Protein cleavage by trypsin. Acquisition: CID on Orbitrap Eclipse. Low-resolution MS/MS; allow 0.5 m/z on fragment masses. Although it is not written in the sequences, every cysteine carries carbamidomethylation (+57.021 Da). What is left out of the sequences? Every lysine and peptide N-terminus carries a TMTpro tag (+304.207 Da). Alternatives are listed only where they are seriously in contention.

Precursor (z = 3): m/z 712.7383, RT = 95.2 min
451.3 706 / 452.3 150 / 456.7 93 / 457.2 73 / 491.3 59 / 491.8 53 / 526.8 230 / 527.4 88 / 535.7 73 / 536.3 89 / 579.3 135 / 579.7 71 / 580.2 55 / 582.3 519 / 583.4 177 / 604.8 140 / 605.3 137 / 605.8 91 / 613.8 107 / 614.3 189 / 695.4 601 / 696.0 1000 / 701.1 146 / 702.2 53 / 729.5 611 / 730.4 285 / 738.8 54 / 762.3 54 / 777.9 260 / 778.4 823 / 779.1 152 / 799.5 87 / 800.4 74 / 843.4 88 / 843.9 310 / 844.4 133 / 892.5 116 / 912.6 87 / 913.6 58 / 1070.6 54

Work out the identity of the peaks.
451.3 -> y1 +K, 582.3 -> y2 +M, 729.5 -> y3 +F, 892.5 -> y4 +Y, 799.5 -> b6, 912.6 -> b7 +L, 456.7 -> b7 2+, 1070.6 -> b9 +SA, 535.7 -> b9 2+, 579.3 -> b10 2+ +S, 777.9 -> b13 2+ +SYF, 843.9 -> b14 2+ +M, 491.3 -> b8-H2O 2+, 526.8 -> b9-H2O 2+, 613.8 -> b11-H2O 2+, 695.4 -> b12-H2O 2+, 452.3 -> y1 13C, 583.4 -> y2 13C, 730.4 -> y3 13C, 913.6 -> b7 13C

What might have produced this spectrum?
{"GIGGPILSASSYFMK": 0.99}

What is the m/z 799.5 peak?
m/z 799.5: b6, the first 6 residues (GIGGPI), charge 1+.

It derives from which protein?
Inositol-3-phosphate synthase (J4032_36500, A0ABY3WU94), residues 321 to 335; it is shared, with other genes numbering 1.

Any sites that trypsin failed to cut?
None were missed.

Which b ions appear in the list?
b6, b7, b9, b10, b13 and b14.